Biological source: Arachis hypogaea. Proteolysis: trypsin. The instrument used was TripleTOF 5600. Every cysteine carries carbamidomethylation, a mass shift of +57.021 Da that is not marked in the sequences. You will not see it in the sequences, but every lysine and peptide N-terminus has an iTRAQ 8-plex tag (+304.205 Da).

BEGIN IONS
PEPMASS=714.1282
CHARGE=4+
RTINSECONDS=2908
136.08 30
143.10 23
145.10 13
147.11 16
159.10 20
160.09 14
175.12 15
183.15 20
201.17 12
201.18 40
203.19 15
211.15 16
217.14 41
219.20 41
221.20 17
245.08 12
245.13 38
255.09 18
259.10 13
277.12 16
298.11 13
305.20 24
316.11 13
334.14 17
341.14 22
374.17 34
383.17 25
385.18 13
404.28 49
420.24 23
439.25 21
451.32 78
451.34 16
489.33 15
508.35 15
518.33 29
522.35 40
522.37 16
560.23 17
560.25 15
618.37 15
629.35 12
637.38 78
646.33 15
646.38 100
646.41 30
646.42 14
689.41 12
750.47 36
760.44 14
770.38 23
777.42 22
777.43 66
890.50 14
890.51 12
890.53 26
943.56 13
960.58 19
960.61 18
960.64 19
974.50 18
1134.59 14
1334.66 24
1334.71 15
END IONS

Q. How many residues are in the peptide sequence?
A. Peptide length = 20 residues.

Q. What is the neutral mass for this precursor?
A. 2852.484 Da = 4 × (m/z − 1.00728).

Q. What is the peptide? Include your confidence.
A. VNQMIEDAEPFEGEPLLDAK
How sure: secure

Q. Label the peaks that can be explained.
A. 451.32 -> y1; 522.35 -> y2; 637.38 -> y3; 750.47 -> y4; 960.61 -> y6; 404.28 -> b1; 518.33 -> b2; 646.38 -> b3; 777.42 -> b4; 890.51 -> b5; 1134.59 -> b7; 1334.66 -> b9; 943.56 -> y6-NH3; 629.35 -> b3-NH3; 334.14 -> int FEG; 374.17 -> int EPF; 439.25 -> int PLLD

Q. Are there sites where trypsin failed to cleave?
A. No missed cleavages.